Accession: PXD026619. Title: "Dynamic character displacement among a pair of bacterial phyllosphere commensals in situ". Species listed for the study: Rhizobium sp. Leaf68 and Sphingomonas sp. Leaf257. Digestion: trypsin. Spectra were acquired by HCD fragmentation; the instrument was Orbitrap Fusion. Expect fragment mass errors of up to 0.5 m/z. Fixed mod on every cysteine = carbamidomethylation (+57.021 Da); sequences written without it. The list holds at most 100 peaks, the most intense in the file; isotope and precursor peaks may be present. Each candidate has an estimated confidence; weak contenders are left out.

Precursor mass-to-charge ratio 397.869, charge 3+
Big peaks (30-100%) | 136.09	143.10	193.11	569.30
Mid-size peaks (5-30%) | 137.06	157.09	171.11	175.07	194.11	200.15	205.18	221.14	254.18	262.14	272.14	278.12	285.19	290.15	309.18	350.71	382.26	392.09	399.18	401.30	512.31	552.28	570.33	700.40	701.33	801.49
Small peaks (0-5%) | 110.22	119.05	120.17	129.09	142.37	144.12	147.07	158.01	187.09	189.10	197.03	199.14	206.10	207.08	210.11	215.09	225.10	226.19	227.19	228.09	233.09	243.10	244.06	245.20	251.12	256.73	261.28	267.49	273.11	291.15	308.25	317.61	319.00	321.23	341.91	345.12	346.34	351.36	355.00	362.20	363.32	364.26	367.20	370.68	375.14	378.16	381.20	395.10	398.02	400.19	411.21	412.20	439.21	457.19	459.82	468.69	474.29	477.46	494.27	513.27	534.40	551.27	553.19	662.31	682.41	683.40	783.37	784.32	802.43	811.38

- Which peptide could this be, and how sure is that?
  GYGLTMGLHSR (secure, 99%)

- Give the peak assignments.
  110.22 imm H
136.09 imm Y
157.09 y1-H2O
175.07 y1
193.11 a2
200.15 y3++
221.14 b2
256.73 y4++
262.14 y2
278.12 b3
285.19 y5++
350.71 y6++
381.20 y3-H2O
401.30 y7++
512.31 y4
513.27 y4 iso1
551.27 y5-H2O
552.28 y5-NH3
553.19 y5-NH3 iso1
569.30 y5
570.33 y5 iso1
662.31 b7-H2O
700.40 y6
701.33 y6 iso1
801.49 y7
802.43 y7 iso1

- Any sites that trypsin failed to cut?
  There are none.

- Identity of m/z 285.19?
  m/z: 285.19 | Ion: y5++ | Description: the last 5 residues (GLHSR), charge 2+

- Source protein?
  Bifunctional protein PutA (N4G62_15155, A0ABU5LTV6, Sphingomonas sanguinis), residues 897 to 907; it is shared, with other genes numbering 4.